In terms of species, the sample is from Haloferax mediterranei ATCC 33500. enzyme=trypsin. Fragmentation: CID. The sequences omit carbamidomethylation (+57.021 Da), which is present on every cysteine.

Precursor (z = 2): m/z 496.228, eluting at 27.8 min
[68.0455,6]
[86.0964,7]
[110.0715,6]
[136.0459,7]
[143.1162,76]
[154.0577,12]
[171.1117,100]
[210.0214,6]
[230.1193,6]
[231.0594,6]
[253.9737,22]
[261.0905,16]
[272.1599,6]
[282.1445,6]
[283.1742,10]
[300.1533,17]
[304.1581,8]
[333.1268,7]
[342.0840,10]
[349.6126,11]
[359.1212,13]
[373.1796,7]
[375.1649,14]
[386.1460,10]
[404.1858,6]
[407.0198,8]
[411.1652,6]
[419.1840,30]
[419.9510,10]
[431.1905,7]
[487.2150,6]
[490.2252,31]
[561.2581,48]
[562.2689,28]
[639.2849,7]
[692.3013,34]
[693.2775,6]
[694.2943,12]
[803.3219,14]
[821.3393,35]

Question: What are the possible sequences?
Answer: GLEMAADER
P(correct): 99%

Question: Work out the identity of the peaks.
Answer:
- 86.0964: imm(L/I)
- 143.1162: a2
- 171.1117: b2
- 261.0905: internal EM
- 272.1599: a3
- 282.1445: b3-H2O
- 300.1533: b3
- 304.1581: y2
- 411.1652: y7^2
- 419.1840: y3
- 431.1905: b4
- 487.2150: prec-H2O^2
- 490.2252: y4
- 561.2581: y5
- 692.3013: y6
- 803.3219: y7-H2O
- 821.3393: y7

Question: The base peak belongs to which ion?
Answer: The peak at m/z 171.1117 is b2: the first 2 residues (GL), charge 1+.

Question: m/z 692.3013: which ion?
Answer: You are looking at y6 at m/z 692.3013, which corresponds to the last 6 residues (MAADER), charge 1+.

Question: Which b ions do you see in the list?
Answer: b2, b3 and b4.

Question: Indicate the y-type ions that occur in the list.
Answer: y2, y3, y4, y5, y6 and y7.